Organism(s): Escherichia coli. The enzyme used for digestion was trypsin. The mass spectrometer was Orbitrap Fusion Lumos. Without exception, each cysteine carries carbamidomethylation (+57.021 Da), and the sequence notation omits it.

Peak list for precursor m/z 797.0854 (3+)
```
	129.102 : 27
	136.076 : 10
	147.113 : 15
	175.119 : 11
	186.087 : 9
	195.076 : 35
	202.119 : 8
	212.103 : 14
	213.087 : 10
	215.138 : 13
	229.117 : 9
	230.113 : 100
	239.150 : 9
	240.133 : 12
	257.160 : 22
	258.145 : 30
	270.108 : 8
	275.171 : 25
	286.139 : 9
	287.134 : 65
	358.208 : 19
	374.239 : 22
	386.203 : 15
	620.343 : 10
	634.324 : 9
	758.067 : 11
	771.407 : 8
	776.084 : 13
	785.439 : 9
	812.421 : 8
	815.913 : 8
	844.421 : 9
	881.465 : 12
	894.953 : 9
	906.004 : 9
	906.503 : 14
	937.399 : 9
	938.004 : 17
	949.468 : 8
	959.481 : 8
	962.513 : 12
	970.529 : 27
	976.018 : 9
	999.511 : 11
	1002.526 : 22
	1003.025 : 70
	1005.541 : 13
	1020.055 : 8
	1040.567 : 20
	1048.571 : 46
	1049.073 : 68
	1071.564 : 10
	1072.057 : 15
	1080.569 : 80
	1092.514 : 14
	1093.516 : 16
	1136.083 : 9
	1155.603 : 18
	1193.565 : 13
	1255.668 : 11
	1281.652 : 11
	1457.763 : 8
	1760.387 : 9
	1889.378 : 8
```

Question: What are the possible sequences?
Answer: TQGVELEIRKDDGNTIM[Oxidation]VVQK
ID confidence: 99%

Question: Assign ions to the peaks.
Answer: {"y1": 147.11, "y2": 275.17, "y3": 374.24, "y5": 620.34, "y9": 1005.54, "y15++": 881.47, "y16++": 938.00, "y17++": 1002.53, "y19++": 1080.57, "b2": 230.11, "b3": 287.13, "b4": 386.20, "y1-H2O": 129.10, "y2-H2O": 257.16, "y2-NH3": 258.15, "y16-CH4SO++": 906.00, "y17-CH4SO++": 970.53, "y19-CH4SO++": 1048.57, "y19-H2O++": 1071.56, "y19-NH3++": 1072.06, "y20-NH3++": 1136.08, "b2-H2O": 212.10, "b2-NH3": 213.09, "b3-NH3": 270.11, "a2": 202.12, "a4": 358.21, "internal QG": 186.09, "internal TI": 215.14, "internal VE": 229.12, "internal GVE": 286.14, "y16-CH4SO++ 13C": 906.50, "y19-CH4SO++ 13C": 1049.07}

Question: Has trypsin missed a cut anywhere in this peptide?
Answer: The number of missed sites is 2: after R9 and K10.

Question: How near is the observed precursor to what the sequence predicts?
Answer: We calculate m/z 797.0846, so the error is +1.0 ppm.